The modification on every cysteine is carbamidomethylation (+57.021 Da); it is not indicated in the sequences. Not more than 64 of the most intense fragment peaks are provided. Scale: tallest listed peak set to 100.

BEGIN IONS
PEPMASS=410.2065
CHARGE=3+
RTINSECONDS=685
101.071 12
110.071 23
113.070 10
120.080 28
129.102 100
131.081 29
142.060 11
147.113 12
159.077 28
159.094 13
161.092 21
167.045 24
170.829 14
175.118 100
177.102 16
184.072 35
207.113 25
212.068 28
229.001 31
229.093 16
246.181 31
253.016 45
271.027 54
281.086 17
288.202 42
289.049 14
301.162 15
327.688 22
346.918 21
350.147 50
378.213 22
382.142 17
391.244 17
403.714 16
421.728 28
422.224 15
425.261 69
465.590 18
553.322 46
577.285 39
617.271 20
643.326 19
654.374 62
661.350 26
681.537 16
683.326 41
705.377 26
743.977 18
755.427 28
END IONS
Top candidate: NNSASTTQHLR
ID confidence: 99%
Modified residues: none
Chemical formula: C48H81N19O19
Monoisotopic mass: 1227.5956 Da
Matched intensity: 35%
Bonds covered: 8 of 10
Assignments: y1+ at 175.118 | y2+ at 288.202 | y3+ at 425.261 | y4+ at 553.322 | y5+ at 654.374 | y5++ at 327.688 | y6+ at 755.427 | y6++ at 378.213 | y7++ at 421.728 | b2+ at 229.093 | b2-NH3+ at 212.068 | Imm-Q at 101.071 | Imm-H at 110.071

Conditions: Enzymatic digestion was performed using trypsin. Run on Orbitrap Fusion Lumos.